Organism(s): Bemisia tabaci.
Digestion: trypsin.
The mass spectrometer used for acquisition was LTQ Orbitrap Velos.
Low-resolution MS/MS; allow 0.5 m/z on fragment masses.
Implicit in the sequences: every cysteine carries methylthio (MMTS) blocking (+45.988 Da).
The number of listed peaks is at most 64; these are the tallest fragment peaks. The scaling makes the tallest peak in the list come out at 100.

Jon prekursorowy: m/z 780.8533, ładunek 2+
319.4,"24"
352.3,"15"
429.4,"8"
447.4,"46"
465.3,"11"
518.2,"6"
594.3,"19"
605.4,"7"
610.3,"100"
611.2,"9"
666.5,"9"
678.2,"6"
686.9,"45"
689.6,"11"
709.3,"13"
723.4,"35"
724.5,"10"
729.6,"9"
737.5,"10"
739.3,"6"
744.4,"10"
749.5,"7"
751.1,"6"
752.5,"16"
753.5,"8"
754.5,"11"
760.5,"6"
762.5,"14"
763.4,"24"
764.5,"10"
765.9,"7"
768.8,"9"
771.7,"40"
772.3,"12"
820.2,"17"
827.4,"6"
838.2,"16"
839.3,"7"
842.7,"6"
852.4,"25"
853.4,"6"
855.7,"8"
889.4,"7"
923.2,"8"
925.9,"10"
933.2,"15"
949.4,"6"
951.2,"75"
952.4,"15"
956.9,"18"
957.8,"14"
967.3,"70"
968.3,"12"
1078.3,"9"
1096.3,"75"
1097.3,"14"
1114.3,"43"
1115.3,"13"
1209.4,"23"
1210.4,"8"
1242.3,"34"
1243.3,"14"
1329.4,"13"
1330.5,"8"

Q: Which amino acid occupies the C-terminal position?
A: Arginine [R].

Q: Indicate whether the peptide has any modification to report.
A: No, nothing to report.

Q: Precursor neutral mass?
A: Multiplying (m/z − 1.00728) by 2 gives a neutral mass of 1559.692 Da.

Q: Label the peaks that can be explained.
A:
- 447.4: y4
- 610.3: y5 +Y
- 723.4: y6 +L
- 852.4: y7 +E
- 967.3: y8 +D
- 1096.3: y9 +E
- 1209.4: y10 +L
- 605.4: y10(2+)
- 686.9: y11(2+) +Y
- 752.5: y12(2+) +M
- 465.3: b4
- 594.3: b5 +E
- 709.3: b6 +D
- 838.2: b7 +E
- 951.2: b8 +L
- 1114.3: b9 +Y
- 1242.3: b10 +Q
- 1329.4: b11 +S
- 949.4: y8-18
- 820.2: b7-18
- 933.2: b8-18
- 771.7: p-18(2+)
- 611.2: y5 isotope
- 724.5: y6 isotope
- 839.3: b7 isotope
- 853.4: y7 isotope
- 952.4: b8 isotope
- 968.3: y8 isotope
- 1097.3: y9 isotope
- 1115.3: b9 isotope
- 1210.4: y10 isotope
- 1243.3: b10 isotope
- 1330.5: b11 isotope

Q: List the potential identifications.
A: GMYLEDELYQSGR
Reliability: almost certain